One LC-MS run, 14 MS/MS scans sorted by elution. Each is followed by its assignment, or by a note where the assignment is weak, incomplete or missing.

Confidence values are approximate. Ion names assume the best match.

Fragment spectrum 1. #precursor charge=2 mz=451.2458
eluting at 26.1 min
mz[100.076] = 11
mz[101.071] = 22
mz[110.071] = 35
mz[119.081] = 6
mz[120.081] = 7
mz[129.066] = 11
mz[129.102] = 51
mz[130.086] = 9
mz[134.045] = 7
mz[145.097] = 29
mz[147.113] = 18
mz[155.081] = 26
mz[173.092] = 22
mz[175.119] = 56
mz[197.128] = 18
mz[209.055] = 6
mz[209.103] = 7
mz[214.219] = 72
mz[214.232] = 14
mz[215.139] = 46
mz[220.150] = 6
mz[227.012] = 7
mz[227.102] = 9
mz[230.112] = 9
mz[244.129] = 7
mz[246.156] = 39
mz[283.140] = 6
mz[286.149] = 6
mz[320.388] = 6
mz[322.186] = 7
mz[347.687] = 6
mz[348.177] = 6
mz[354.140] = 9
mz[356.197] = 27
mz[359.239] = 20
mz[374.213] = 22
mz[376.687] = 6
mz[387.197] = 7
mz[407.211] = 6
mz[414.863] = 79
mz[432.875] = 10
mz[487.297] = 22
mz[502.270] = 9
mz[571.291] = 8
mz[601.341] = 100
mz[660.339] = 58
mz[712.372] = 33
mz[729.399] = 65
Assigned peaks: 175.119 = y1 +R, 246.156 = y2 +A, 359.239 = y3 +L, 487.297 = y4 +Q, 601.341 = y5 +N, 729.399 = y6 +Q, 173.092 = b2 +AT, 712.372 = y6-NH3, 407.211 = y7-NH3++, 155.081 = b2-H2O, 283.140 = b3-H2O, 145.097 = a2, 101.071 = immonium Q
Rank 1: ATQNQLAR
P(correct): 98%
Modified residues: none

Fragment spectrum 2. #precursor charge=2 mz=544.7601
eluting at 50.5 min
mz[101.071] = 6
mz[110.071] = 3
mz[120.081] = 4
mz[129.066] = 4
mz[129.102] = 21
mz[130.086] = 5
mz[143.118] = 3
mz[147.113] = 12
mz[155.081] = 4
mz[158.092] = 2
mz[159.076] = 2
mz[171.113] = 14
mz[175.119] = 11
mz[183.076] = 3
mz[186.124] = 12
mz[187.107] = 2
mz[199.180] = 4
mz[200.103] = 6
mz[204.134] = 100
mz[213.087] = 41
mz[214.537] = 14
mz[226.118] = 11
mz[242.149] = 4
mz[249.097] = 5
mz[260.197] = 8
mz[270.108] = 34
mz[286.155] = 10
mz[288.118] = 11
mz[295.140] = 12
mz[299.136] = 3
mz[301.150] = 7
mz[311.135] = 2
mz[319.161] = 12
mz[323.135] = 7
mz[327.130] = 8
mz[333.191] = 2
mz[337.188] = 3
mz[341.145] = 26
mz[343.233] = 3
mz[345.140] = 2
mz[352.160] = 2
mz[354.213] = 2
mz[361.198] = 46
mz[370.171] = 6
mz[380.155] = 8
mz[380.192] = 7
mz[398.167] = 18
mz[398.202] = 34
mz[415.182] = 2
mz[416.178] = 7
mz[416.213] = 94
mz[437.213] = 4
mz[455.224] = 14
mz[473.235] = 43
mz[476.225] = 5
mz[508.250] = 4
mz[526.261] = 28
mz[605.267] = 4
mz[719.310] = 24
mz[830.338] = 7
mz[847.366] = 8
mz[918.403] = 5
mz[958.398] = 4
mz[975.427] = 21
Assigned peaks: 175.119 = y1 +R, 361.198 = y2 +W, 476.225 = y3 +D, 605.267 = y4 +E, 719.310 = y5 +N, 847.366 = y6 +Q, 918.403 = y7 +A, 975.427 = y8 +G, 171.113 = b2 +LG, 242.149 = b3 +A, 158.092 = y1-NH3, 830.338 = y6-NH3, 415.182 = y6-H2O++, 958.398 = y8-NH3, 143.118 = a2, 101.071 = immonium Q
Rank 1: LGAQNEDWR
P(correct): 99%
Modified residues: none

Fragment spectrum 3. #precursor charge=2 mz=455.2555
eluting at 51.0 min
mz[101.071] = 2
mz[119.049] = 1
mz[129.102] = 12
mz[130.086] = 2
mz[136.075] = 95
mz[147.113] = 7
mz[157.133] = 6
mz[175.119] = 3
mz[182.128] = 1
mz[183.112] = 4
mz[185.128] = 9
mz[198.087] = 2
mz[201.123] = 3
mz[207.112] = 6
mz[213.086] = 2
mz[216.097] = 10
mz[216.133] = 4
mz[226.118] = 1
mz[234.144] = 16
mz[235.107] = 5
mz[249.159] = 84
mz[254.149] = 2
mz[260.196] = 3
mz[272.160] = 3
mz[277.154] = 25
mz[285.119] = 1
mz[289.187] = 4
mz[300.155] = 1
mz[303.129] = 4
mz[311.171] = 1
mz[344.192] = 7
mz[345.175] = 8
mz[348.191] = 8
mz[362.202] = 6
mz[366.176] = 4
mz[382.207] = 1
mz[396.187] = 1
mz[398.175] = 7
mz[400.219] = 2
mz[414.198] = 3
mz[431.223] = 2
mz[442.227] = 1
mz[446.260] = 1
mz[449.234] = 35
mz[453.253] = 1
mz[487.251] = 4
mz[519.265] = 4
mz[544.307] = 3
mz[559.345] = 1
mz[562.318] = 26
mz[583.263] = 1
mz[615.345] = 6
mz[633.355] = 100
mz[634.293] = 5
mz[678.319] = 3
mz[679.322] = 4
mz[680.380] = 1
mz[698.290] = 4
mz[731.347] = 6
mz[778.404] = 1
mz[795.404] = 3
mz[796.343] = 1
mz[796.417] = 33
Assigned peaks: 147.113 = y1 +K, 234.144 = y2 +S, 362.202 = y3 +Q, 449.234 = y4 +S, 562.318 = y5 +L, 633.355 = y6 +A, 796.417 = y7 +Y, 277.154 = b2 +LY, 348.191 = b3 +A, 129.102 = y1-H2O, 130.086 = y1-NH3, 216.133 = y2-H2O, 344.192 = y3-H2O, 345.175 = y3-NH3, 431.223 = y4-H2O, 544.307 = y5-H2O, 615.345 = y6-H2O, 778.404 = y7-H2O, 249.159 = a2, 157.133 = internal-AL-CO, 183.112 = internal-LS-H2O, 185.128 = internal-AL, 198.087 = internal-SQ-H2O, 201.123 = internal-LS, 207.112 = internal-YA-CO, 216.097 = internal-SQ, 235.107 = internal-YA, 254.149 = internal-ALS-H2O, 272.160 = internal-ALS, 285.119 = internal-SQS-H2O, 303.129 = internal-SQS, 400.219 = internal-ALSQ, 101.071 = immonium Q, 136.075 = immonium Y
Rank 1: LYALSQSK
P(correct): 99%
Modified residues: none

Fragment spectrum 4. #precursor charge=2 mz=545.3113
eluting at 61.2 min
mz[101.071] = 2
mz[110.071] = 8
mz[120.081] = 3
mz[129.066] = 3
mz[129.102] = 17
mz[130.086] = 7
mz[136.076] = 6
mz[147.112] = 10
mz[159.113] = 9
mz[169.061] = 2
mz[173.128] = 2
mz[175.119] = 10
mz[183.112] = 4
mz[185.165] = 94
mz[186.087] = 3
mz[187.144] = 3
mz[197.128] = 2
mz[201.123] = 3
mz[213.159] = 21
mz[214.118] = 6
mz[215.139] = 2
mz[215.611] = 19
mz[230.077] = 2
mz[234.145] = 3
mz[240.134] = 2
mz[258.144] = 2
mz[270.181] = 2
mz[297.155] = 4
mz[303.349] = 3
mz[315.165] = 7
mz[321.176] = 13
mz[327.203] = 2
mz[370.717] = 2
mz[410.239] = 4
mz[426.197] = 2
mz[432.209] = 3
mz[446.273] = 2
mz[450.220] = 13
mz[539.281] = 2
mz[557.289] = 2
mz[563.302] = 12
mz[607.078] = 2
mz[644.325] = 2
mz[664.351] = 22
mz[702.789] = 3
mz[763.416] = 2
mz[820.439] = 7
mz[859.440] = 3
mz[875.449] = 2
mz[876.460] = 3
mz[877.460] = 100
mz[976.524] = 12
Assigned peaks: 147.112 = y1 +K, 234.145 = y2 +S, 321.176 = y3 +S, 450.220 = y4 +E, 563.302 = y5 +L, 877.460 = y8 +SNL, 976.524 = y9 +V, 213.159 = b2 +LV, 129.102 = y1-H2O, 130.086 = y1-NH3, 432.209 = y4-H2O, 185.165 = a2, 297.155 = internal-SNL-H2O, 315.165 = internal-SNL
Rank 1: LVSNLLESSK
P(correct): 95%
Modified residues: none

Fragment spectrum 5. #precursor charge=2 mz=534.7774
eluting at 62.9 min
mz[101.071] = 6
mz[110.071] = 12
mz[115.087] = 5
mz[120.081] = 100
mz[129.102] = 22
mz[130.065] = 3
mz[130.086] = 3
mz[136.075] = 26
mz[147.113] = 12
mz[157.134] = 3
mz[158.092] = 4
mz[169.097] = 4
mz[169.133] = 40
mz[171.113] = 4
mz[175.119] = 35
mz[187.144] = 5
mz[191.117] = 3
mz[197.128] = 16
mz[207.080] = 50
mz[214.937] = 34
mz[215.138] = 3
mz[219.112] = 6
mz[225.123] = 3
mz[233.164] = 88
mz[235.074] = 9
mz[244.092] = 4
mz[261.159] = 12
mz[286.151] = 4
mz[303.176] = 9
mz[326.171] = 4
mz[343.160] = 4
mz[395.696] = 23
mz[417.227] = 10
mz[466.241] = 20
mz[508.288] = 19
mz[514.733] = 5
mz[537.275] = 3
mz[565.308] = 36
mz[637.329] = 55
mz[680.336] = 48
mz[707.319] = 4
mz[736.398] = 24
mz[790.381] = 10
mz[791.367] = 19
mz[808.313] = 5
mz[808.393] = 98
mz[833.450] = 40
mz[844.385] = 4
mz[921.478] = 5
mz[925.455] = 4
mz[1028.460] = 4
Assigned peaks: 175.119 = y1 +R, 303.176 = y2 +Q, 466.241 = y3 +Y, 565.308 = y4 +V, 680.336 = y5 +D, 808.393 = y6 +Q, 921.478 = y7 +I, 261.159 = b2 +FI, 158.092 = y1-NH3, 286.151 = y2-NH3, 790.381 = y6-H2O, 791.367 = y6-NH3, 395.696 = y6-H2O++, 233.164 = a2, 244.092 = internal-QD, 343.160 = internal-QDV, 101.071 = immonium Q, 120.081 = immonium F, 136.075 = immonium Y
Rank 1: FIQDVYQR
P(correct): 99%
Modified residues: none

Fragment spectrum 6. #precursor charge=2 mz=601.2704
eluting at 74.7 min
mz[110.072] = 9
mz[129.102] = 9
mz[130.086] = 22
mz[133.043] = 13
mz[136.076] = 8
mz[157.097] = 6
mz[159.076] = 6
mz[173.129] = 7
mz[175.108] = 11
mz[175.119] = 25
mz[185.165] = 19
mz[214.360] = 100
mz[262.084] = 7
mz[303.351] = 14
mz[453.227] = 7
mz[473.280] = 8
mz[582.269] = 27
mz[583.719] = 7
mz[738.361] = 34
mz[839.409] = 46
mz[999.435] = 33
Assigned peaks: 175.119 = y1 +R, 453.227 = y3 +MF, 582.269 = y4 +E, 738.361 = y6 +GV, 839.409 = y7 +T, 999.435 = y8 +C[Carbamidomethyl], 175.108 = a2, 129.102 = internal-GV-CO, 157.097 = internal-GV, 159.076 = internal-TG, 262.084 = internal-TC[Carbamidomethyl], 133.043 = immonium C(cam)
Rank 1: TTC[Carbamidomethyl]TGVEMFR
P(correct): 98%
Modified residues: carbamidomethylation on C3

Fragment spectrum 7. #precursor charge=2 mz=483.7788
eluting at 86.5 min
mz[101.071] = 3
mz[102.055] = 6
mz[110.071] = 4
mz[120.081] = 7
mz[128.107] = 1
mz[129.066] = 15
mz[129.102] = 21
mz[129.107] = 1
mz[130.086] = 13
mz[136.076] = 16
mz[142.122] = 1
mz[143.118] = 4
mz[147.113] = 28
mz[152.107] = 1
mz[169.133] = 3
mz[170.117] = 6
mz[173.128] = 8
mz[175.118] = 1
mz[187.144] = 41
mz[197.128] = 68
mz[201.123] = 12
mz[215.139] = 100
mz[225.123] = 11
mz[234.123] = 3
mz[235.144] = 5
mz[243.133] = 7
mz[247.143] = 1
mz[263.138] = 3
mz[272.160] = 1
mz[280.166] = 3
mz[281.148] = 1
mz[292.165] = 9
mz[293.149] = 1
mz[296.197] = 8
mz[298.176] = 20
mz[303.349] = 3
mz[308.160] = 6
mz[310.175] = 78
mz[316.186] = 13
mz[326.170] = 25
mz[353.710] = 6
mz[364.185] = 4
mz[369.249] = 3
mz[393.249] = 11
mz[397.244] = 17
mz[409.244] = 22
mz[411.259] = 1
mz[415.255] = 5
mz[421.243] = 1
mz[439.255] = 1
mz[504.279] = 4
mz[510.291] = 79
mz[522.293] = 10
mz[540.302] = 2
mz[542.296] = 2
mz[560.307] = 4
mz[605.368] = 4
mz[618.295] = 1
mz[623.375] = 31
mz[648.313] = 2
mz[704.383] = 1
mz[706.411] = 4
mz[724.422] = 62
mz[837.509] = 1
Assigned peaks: 147.113 = y1 +K, 310.175 = y2 +Y, 409.244 = y3 +V, 510.291 = y4 +T, 623.375 = y5 +L, 724.422 = y6 +T, 837.509 = y7 +I, 243.133 = b2 +EI, 129.102 = y1-H2O, 130.086 = y1-NH3, 292.165 = y2-H2O, 293.149 = y2-NH3, 605.368 = y5-H2O, 706.411 = y6-H2O, 353.710 = y6-H2O++, 225.123 = b2-H2O, 326.170 = b3-H2O, 439.255 = b4-H2O, 540.302 = b5-H2O, 102.055 = a1, 215.139 = a2, 316.186 = a3, 173.128 = internal-TV-CO, 201.123 = internal-TV, 235.144 = internal-VY-CO, 263.138 = internal-VY, 364.185 = internal-TVY, 415.255 = internal-TLTV, 136.076 = immonium Y
Rank 1: EITLTVYK
P(correct): 99%
Modified residues: none

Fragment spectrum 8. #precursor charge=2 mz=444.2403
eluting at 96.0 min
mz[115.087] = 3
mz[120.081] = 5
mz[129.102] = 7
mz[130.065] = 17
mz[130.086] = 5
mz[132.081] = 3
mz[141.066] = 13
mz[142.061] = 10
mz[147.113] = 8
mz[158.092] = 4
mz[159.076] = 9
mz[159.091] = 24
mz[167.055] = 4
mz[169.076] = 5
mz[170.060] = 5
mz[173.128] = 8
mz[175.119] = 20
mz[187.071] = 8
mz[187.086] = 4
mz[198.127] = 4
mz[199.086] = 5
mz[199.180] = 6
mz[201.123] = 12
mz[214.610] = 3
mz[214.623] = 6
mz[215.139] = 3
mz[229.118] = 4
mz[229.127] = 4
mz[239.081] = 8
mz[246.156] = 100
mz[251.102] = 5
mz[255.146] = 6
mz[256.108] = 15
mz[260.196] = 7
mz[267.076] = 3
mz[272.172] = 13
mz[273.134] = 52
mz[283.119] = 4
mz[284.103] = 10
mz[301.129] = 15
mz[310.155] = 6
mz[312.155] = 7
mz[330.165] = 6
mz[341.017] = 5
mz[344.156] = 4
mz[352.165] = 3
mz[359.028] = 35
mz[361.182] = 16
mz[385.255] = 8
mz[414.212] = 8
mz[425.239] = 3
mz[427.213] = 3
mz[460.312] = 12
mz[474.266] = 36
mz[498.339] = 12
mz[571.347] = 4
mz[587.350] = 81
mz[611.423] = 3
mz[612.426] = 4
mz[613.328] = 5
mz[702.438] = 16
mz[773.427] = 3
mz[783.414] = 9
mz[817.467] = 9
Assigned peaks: 175.119 = y1 +R, 246.156 = y2 +A, 361.182 = y3 +D, 474.266 = y4 +I, 587.350 = y5 +L, 773.427 = y6 +W, 301.129 = b2 +NW, 414.212 = b3 +L, 158.092 = y1-NH3, 229.127 = y2-NH3, 344.156 = y3-NH3, 283.119 = b2-H2O, 284.103 = b2-NH3, 273.134 = a2, 159.076 = internal-DA-CO, 187.071 = internal-DA, 201.123 = internal-ID-CO, 229.118 = internal-ID, 159.091 = immonium W
Rank 1: NWLIDAR
P(correct): 95%
Modified residues: none

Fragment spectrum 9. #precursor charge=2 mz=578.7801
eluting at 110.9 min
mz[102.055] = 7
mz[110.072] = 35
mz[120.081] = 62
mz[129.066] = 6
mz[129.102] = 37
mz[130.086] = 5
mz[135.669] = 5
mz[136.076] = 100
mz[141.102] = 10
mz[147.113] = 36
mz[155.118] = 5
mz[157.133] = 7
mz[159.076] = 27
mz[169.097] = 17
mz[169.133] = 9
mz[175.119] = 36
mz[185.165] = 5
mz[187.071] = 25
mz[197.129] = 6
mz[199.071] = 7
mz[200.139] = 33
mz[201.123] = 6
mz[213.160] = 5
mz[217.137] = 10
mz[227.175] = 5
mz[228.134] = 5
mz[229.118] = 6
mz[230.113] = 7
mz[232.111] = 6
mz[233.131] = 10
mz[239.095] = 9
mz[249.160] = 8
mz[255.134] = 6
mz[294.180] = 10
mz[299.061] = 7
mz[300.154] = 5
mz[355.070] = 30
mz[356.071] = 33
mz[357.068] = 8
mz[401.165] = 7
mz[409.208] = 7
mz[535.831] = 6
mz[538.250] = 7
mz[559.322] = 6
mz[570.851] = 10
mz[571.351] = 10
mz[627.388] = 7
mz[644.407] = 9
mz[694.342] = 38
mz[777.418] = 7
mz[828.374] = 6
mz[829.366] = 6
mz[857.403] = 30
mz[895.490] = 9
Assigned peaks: 147.113 = y1 +K, 294.180 = y2 +F, 409.208 = y3 +D, 538.250 = y4 +E, 694.342 = y6 +GV, 857.403 = y7 +Y, 187.071 = b2 +DA, 300.154 = b3 +L, 129.102 = y1-H2O, 130.086 = y1-NH3, 159.076 = a2, 201.123 = internal-VE-CO, 229.118 = internal-VE, 401.165 = internal-GVED, 102.055 = immonium E, 120.081 = immonium F, 136.076 = immonium Y
Rank 1: DALYGVEDFK
P(correct): 95%
Modified residues: none

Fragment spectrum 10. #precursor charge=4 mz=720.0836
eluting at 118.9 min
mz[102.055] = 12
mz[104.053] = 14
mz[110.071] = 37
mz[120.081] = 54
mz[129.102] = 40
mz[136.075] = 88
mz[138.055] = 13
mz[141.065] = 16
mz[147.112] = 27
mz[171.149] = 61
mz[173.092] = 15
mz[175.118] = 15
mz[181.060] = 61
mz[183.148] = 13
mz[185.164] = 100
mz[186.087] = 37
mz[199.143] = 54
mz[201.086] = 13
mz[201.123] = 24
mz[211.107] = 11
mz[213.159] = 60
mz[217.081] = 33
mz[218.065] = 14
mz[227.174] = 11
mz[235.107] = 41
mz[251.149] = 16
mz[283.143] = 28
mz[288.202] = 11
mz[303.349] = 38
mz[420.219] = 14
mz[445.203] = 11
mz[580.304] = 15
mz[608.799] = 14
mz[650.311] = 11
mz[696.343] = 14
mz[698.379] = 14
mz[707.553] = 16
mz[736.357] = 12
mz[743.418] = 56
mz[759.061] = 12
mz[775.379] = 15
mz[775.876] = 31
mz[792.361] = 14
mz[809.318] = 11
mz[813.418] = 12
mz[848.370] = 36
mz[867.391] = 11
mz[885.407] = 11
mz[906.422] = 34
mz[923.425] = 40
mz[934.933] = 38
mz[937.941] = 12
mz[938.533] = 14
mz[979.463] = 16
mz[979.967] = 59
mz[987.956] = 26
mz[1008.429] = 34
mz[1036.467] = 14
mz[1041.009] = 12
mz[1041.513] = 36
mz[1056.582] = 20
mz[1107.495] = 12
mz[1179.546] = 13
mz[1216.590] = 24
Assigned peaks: none made
Rank 1: unassigned

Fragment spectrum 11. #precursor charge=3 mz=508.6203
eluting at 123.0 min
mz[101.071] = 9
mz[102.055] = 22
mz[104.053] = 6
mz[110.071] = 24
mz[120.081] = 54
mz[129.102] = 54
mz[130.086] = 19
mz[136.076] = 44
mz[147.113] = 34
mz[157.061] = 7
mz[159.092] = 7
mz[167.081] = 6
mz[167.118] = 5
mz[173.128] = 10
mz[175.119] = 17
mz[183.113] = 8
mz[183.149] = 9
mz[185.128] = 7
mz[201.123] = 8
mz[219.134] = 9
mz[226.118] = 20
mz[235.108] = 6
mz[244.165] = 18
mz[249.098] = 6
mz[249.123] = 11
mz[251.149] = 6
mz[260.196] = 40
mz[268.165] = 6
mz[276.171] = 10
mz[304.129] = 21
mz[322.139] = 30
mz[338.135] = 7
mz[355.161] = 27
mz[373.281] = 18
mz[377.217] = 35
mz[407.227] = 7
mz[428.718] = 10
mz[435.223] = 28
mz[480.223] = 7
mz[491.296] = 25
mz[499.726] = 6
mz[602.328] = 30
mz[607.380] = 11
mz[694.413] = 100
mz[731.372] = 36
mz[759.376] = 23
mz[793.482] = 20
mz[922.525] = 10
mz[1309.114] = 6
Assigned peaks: none made
Rank 1: no peptide assigned

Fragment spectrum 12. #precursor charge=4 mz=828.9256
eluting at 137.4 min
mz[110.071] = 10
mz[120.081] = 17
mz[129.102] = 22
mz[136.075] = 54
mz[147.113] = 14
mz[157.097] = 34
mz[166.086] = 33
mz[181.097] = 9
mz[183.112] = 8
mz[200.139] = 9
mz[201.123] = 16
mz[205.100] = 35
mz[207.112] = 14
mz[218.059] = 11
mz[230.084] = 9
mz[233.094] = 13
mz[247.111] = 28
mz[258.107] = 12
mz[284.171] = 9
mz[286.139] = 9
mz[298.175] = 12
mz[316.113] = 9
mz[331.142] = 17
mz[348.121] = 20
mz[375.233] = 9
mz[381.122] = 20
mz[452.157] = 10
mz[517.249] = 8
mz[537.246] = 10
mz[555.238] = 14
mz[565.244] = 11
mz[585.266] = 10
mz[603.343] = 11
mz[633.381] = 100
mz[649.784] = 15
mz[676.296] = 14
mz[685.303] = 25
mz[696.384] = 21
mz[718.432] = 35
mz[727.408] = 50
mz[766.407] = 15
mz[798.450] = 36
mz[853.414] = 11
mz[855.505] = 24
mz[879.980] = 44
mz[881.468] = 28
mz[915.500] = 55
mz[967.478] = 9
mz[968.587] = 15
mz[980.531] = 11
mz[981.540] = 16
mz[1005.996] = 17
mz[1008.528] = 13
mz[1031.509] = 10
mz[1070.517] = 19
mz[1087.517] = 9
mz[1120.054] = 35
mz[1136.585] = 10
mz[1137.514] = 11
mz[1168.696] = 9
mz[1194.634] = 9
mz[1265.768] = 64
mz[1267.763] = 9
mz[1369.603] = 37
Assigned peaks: none made
Rank 1: no confident match

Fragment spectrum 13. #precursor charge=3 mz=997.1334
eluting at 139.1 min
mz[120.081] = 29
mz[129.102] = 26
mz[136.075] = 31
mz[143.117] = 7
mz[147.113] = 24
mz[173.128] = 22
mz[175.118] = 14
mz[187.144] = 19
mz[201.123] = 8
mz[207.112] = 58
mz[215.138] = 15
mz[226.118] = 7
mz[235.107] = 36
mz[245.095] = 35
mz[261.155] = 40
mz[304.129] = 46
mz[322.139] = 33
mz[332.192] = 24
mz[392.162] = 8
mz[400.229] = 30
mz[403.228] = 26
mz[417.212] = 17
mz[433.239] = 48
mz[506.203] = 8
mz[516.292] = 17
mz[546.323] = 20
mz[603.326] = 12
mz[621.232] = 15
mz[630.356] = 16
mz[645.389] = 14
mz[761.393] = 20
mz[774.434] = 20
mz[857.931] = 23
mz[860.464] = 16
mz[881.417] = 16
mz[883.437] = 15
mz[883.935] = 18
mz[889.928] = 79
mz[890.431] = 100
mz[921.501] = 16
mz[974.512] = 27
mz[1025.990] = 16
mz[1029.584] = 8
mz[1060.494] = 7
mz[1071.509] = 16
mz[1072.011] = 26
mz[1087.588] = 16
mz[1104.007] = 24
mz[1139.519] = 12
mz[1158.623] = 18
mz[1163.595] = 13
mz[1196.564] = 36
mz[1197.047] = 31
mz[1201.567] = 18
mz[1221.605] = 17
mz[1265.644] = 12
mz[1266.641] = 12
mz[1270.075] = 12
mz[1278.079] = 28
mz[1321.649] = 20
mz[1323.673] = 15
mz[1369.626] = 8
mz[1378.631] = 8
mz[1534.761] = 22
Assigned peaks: none made
Rank 1: unassigned

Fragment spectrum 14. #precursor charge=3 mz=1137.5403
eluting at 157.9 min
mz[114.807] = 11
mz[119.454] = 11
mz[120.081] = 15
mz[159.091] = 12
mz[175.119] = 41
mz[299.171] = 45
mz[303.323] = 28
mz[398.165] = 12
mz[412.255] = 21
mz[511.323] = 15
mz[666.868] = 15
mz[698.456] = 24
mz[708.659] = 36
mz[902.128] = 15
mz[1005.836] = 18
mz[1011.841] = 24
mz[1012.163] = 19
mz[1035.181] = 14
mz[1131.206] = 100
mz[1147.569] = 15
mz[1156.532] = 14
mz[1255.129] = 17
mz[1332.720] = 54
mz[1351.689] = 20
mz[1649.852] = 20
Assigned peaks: none made
Rank 1: unassigned

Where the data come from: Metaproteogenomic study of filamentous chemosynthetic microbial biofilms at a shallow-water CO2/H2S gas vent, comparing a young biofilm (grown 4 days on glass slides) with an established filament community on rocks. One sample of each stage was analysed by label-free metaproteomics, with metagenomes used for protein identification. Proteins extracted in Laemmli buffer with DTT, sonication, 95 °C, then urea; SDS-PAGE in-gel tryptic digest; label-free nanoLC-MS/MS on C18 with Q Exactive HF, data-dependent top-20 HCD; X!Tandem search against metagenomes. The proteins had been digested by trypsin.